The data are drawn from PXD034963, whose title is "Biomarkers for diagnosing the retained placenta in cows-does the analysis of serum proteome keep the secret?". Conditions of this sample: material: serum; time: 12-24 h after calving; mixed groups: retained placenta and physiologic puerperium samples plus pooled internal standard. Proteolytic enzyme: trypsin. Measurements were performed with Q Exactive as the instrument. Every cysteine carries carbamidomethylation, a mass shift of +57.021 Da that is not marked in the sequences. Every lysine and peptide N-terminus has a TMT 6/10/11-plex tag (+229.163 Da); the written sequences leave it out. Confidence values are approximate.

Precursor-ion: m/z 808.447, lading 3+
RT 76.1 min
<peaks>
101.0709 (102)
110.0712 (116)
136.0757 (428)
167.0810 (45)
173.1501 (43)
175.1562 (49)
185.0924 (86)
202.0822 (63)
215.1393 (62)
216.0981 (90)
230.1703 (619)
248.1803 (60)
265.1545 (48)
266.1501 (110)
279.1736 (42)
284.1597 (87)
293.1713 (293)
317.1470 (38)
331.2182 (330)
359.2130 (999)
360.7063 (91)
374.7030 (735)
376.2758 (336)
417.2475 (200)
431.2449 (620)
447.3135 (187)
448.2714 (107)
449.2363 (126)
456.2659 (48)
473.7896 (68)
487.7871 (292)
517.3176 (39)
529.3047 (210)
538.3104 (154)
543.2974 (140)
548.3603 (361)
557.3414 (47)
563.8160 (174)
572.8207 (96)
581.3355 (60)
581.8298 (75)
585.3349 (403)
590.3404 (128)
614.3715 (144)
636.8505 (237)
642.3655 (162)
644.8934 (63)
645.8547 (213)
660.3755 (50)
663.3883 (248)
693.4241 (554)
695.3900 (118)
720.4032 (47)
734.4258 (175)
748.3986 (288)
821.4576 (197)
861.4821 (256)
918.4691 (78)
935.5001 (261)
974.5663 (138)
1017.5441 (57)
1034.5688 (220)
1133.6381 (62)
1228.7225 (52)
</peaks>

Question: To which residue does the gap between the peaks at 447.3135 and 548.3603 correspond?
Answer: The spacing of 101.0468 matches threonine (T), whose residue mass is 101.0477.

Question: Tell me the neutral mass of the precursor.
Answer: The value is 2422.319 Da, the product of (m/z − 1.00728) and 3.

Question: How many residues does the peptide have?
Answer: Residues: 18.

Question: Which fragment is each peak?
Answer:
b4++: 374.7030
b5++: 431.2449
cleaved tag: 230.1703
imm. Y: 136.0757
b3+: 585.3349
y3+: 548.3603
y1+: 376.2758
b3++: 293.1713
b6++: 487.7871
b4+: 748.3986
y7+: 935.5001
b5+: 861.4821
y4+: 663.3883
b9-H2O++: 636.8505
y8+: 1034.5688
b9++: 645.8547
b7-H2O++: 529.3047
y6+: 821.4576
y2+: 447.3135
y5+: 734.4258
b7++: 538.3104
b6+: 974.5663
b10++: 695.3900
imm. H: 110.0712
b2+: 448.2714
imm. Q: 101.0709
b8-H2O++: 572.8207
int(SQ): 216.0981
y7-NH3+: 918.4691
b8++: 581.8298
int(NS): 202.0822
int(IT): 215.1393
y9+: 1133.6381
y8-NH3+: 1017.5441
a4+: 720.4032
a3+: 557.3414
int(TSQ): 317.1470

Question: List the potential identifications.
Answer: FAHYIITSQVVNSADTAK
Certainty: 99%

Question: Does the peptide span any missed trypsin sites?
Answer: Missed cleavages: none.